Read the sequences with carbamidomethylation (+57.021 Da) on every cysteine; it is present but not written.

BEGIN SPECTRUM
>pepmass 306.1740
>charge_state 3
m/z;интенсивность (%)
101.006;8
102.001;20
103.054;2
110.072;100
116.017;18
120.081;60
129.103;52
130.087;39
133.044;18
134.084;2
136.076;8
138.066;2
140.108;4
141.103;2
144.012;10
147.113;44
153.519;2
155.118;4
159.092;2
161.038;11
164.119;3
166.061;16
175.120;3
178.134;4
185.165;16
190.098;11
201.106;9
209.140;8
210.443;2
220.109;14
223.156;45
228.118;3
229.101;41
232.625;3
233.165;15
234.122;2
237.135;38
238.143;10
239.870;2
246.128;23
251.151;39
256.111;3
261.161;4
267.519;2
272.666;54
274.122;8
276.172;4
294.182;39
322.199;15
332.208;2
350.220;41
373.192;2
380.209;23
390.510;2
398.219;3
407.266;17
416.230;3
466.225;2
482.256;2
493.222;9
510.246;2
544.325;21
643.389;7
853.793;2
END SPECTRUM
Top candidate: CLVHIFK
Chance of being right: 99%
Formula: C43H69N11O9S | Share of listed intensity explained: 72% | Bonds covered: 5 of 6
Annotated peaks:
147.113 → y1
294.182 → y2
407.266 → y3
544.325 → y4
272.666 → y4²⁺
643.389 → y5
322.199 → y5²⁺
274.122 → b2
373.192 → b3
510.246 → b4
129.103 → y1-H2O
130.087 → y1-NH3
276.172 → y2-H2O
256.111 → b2-H2O
133.044 → a1
246.128 → a2
482.256 → a4
209.140 → internal-VH-CO
223.156 → internal-HI-CO
233.165 → internal-IF-CO
237.135 → internal-VH
251.151 → internal-HI
261.161 → internal-IF
350.220 → internal-LVH
398.219 → internal-HIF
110.072 → imm H
120.081 → imm F

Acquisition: Species: Neurospora crassa. Conditions of this sample: strain: FGSC 2489; genotype: wild type; medium: Vogel's salts, pre-grown on 2% sucrose; treatment: D-xylose; dose: 2 mM; time: 2 minute. Proteins were cut into peptides with trypsin. MS used: Q Exactive.